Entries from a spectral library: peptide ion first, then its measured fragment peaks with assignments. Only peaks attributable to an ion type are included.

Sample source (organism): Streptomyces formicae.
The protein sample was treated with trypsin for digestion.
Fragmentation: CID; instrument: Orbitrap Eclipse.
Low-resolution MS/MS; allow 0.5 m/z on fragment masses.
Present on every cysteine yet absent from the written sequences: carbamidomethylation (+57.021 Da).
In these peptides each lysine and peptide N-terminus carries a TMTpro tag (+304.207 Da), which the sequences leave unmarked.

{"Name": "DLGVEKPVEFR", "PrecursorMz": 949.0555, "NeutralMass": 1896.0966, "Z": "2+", "peak_mz": [322.2,420.4,647.2,739.4,818.3,939.9,1079.8,1208.6,1250.8,1307.6,1477.8,1479.0], "RelativeIntensity": [0.33,0.16,0.17,1.00,0.31,0.17,0.19,0.25,0.29,0.19,0.52,0.22], "ann": ["y2","b1","y5","y10^2","b5","p-18^2","y6","y7","b6","y8","y10","y10 isotope"]}
Confidence: secure, 99%

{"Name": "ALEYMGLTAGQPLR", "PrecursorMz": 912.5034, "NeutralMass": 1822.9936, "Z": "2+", "peak_mz": [368.2,376.3,385.3,489.3,570.4,618.5,641.4,742.4,781.5,894.5,903.6,969.5,1043.6,1082.6,1183.7,1206.7,1207.6,1236.7,1254.7,1311.7,1335.7,1336.6,1439.7,1448.8,1449.8,1519.8,1649.9], "RelativeIntensity": [0.12,0.44,0.15,0.24,0.16,0.58,0.21,0.26,0.64,0.39,0.27,0.16,0.39,0.32,0.16,0.84,0.19,0.12,0.15,0.10,0.61,0.16,0.37,1.00,0.16,0.17,0.15], "ann": ["y3-17","b1","y3","b2","y5","b3","y6","y7","b4","b5-18","p-18^2","b6","y10","b7","b8","y11","y11 isotope","b9-18","b9","b10","y12","y12 isotope","b11","y13","y13 isotope","b12-17","b13"]}
Confidence: secure, 99%

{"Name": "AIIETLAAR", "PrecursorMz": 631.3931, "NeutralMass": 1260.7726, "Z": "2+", "peak_mz": [376.2,489.3,531.3,574.5,602.4,622.3,660.3,731.4,773.5,814.6,886.5,927.6,1016.6,1087.6], "RelativeIntensity": [0.38,0.30,0.63,0.16,0.22,1.00,0.12,0.65,0.39,0.12,0.52,0.10,0.18,0.18], "ann": ["b1","b2","y5","a3","b3","p-18^2","y6","b4","y7","b5-18","y8","b6-18","b7","b8"]}
Confidence: secure, 99%